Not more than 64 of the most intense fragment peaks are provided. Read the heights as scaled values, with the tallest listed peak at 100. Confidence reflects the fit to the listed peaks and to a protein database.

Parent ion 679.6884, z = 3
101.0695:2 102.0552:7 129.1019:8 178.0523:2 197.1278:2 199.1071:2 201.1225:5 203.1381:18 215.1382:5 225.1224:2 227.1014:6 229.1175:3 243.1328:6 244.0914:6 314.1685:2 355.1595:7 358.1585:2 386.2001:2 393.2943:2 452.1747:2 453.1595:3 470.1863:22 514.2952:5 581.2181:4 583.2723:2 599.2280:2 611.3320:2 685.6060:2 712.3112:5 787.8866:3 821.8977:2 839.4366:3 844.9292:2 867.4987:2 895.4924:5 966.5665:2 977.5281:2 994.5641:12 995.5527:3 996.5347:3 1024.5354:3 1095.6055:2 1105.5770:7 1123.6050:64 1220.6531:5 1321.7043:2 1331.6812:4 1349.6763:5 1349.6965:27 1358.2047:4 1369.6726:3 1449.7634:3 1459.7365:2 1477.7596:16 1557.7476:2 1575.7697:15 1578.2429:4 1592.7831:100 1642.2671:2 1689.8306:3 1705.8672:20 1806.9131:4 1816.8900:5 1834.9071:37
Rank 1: KAGEKPNGLVEPEQDLELA - 0.99
Elemental formula: C88H145N23O32 | Theoretical neutral mass: 2036.0426 Da | Mass error: +0.4 ppm | Share of listed intensity explained: 86% | Cleavages seen: 11 of 18 | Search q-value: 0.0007 | Protein match: Secretogranin-2 (Scg2, Q03517) | Protein positions: 372-390 | Organism: Mus musculus
Assignments:
101.0695 2 Q immonium
102.0552 7 E immonium
129.1019 8 ?
178.0523 2 ?
197.1278 2 ?
199.1071 2 EP-CO internal
201.1225 5 VE-CO internal
203.1381 18 y2
215.1382 5 LE-CO internal
225.1224 2 LE-H2O internal
227.1014 6 EP internal
229.1175 3 VE internal
243.1328 6 LE internal
244.0914 6 QD internal
314.1685 2 y3-H2O
355.1595 7 PEQ internal
358.1585 2 DLE internal
386.2001 2 b4
393.2943 2 ?
452.1747 2 ?
453.1595 3 ?
470.1863 22 PEQD internal
514.2952 5 b5
581.2181 4 ?
583.2723 2 PEQDL internal
599.2280 2 ?
611.3320 2 ?
685.6060 2 ?
712.3112 5 PEQDLE internal
787.8866 3 b15-H2O 2+
821.8977 2 ?
839.4366 3 ?
844.9292 2 b16-NH3 2+
867.4987 2 a9
895.4924 5 b9
966.5665 2 a10
977.5281 2 b10-NH3
994.5641 12 b10
995.5527 3 ?
996.5347 3 ?
1024.5354 3 ?
1095.6055 2 a11
1105.5770 7 ?
1123.6050 64 b11
1220.6531 5 b12
1321.7043 2 a13
1331.6812 4 b13-H2O
1349.6763 5 ?
1349.6965 27 b13
1358.2047 4 ?
1369.6726 3 ?
1449.7634 3 a14
1459.7365 2 b14-H2O
1477.7596 16 b14
1557.7476 2 ?
1575.7697 15 b15-NH3
1578.2429 4 ?
1592.7831 100 b15
1642.2671 2 ?
1689.8306 3 ?
1705.8672 20 b16
1806.9131 4 a17
1816.8900 5 b17-H2O
1834.9071 37 b17

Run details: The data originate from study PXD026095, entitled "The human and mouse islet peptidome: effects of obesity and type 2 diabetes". Species listed for the study: Homo sapiens and Mus musculus. No protease was used to prepare these peptides. The spectra were recorded on Q Exactive.